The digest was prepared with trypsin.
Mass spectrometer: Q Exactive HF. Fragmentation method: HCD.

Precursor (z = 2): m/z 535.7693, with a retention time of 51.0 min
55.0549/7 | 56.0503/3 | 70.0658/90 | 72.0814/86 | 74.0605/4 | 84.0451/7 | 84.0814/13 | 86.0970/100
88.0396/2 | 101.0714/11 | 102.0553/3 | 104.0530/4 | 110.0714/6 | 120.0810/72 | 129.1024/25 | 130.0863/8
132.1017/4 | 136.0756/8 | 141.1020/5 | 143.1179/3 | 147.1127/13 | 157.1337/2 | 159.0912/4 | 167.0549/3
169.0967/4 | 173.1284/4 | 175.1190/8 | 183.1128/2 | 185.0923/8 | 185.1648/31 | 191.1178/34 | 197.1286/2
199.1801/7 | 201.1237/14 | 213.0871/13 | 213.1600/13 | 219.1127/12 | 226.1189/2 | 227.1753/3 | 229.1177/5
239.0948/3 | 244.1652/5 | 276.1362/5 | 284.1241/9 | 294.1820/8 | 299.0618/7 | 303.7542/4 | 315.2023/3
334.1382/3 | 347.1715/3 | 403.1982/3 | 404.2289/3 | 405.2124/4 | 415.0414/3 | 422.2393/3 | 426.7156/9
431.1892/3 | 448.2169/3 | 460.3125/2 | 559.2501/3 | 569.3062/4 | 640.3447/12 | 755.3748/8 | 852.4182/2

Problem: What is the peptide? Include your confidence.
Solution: {"FAPDAFQFK": "very strong"}

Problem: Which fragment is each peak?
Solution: 70.0658 -> immonium P; 120.0810 -> immonium F; 191.1178 -> a2; 129.1024 -> y1-H2O; 147.1127 -> y1; 84.0814 -> immonium K-NH3; 219.1127 -> b2; 640.3447 -> y5; 101.0714 -> immonium Q; 426.7156 -> y7(2+); 284.1241 -> APD internal; 294.1820 -> y2; 755.3748 -> y6; 130.0863 -> y1-NH3; 84.0451 -> immonium Q-NH3; 405.2124 -> y3-NH3; 569.3062 -> y4; 347.1715 -> AFQ internal; 422.2393 -> y3; 403.1982 -> a4; 431.1892 -> b4; 404.2289 -> y3-H2O; 559.2501 -> PDAFQ internal; 334.1382 -> DAF internal; 88.0396 -> immonium D; 852.4182 -> y7

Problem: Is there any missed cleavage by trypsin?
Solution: None.